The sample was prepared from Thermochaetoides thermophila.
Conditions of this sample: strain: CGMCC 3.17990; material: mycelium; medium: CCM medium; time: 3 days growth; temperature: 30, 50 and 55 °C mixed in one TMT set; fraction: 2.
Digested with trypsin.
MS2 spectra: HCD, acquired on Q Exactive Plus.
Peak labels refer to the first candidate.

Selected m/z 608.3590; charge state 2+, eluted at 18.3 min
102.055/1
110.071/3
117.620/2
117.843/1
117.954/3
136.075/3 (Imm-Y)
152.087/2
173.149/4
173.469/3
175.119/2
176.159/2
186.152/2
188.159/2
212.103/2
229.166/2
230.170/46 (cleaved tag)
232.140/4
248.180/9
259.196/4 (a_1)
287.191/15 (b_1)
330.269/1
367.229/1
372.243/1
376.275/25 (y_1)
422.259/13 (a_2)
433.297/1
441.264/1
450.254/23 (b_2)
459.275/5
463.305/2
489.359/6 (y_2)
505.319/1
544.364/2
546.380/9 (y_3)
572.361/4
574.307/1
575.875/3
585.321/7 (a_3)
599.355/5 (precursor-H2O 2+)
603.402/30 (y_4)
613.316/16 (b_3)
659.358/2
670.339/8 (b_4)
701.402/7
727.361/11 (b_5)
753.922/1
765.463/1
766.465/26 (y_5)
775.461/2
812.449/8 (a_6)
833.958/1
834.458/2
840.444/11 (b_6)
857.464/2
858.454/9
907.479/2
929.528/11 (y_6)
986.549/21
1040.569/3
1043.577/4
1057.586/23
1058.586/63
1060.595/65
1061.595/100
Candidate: (tmt)-GYYGGLK(tmt)
Certainty: near certain
Mods: a TMT 6/10/11-plex tag on the N-terminus and a TMT 6/10/11-plex tag on K7 | Elemental formula: C52[13C]8H92N10[15N]2O14 | Explained intensity: 43% | Cleavages seen: 6 of 6 | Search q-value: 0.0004 | Protein match: N-acetyltransferase-like protein (CTHT_0036120, G0S7A1) | Location: 298-304 | Taxon: Chaetomium thermophilum | Neutral mass: 1214.703 Da | Residues whose order the peaks leave open: none